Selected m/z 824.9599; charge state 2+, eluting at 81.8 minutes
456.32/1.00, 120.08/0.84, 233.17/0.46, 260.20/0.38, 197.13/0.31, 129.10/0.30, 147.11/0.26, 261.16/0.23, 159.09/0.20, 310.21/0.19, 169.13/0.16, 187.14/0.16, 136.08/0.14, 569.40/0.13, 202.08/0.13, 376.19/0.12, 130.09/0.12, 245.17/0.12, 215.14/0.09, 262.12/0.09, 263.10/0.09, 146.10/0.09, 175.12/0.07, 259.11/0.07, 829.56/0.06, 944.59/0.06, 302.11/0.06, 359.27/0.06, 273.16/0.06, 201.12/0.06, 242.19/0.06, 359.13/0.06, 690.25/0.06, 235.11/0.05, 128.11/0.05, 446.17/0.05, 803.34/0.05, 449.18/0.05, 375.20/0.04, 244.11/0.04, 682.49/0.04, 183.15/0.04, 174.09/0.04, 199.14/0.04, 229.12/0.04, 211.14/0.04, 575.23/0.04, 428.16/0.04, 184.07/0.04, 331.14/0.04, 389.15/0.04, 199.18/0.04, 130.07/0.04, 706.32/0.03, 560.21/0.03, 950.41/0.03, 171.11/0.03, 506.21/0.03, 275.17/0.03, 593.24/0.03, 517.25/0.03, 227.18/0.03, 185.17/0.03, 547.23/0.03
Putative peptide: LFNSGWDFIIPVLK
Certainty: 99%
Mods: none; Intensity explained: 81%; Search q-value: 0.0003; Protein: Glycosyl transferase, WecB/TagA/CpsF family (TDE_1876, Q73LI6); Position in protein: 206-219; Species: Treponema denticola; Order not fixed by the main ion series: L1-F2, S4-W6
Annotation: y(1) = 147.11 | y(2) = 260.20 | y(3) = 359.27 | y(4) = 456.32 | y(5) = 569.40 | y(6) = 682.49 | y(7) = 829.56 | y(8) = 944.59 | b(2) = 261.16 | b(3) = 375.20 | y(1)-H2O = 129.10 | y(1)-NH3 = 130.09 | y(2)-H2O = 242.19 | b(7)-NH3 = 803.34 | b(8)-NH3 = 950.41 | a(2) = 233.17 | internal-PV-CO = 169.13 | internal-NS-CO = 174.09 | internal-IP-CO = 183.15 | internal-NS-H2O = 184.07 | internal-PV = 197.13 | internal-II-CO = 199.18 | internal-NS = 202.08 | internal-IP = 211.14 | internal-II = 227.18 | internal-DF-CO = 235.11 | internal-GW = 244.11 | internal-NSG = 259.11 | internal-FN = 262.12 | internal-DF = 263.10 | internal-WD = 302.11 | internal-IPV = 310.21 | internal-SGW = 331.14 | internal-GWD = 359.13 | internal-DFI = 376.19 | internal-SGWD = 446.17 | internal-WDF = 449.18 | internal-GWDF = 506.21 | immonium F = 120.08 | immonium W = 159.09

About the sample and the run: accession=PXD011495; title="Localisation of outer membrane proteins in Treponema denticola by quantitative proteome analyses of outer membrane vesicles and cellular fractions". Sample source (organism): Treponema denticola ATCC 35405. Experimental condition: strain: ATCC 35405. Digestion enzyme: trypsin. Which instrument and fragmentation? Q Exactive and HCD.